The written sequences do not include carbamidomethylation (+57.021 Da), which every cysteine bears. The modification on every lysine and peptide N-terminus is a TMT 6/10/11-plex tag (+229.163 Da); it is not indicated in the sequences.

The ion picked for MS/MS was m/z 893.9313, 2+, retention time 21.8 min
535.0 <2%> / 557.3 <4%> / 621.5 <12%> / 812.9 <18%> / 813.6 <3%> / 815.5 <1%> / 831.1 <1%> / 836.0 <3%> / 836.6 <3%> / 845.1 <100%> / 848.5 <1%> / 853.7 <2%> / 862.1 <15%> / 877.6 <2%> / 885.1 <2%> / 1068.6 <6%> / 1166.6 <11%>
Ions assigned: 1166.6 -> y7, 621.5 -> b3, 1068.6 -> y7-98, 535.0 -> y7-98^2, 845.1 -> prec-98^2
Possible peptides:
1. M[+15.9949]EDPQRS[+79.9663]QNK - 60%

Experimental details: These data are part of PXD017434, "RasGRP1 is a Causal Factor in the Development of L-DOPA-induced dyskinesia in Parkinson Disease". In terms of species, the sample is from Mus musculus. The protease here was trypsin. The instrument was Orbitrap Fusion, and the fragmentation method was CID. Fragment m/z values are accurate only to about 0.5.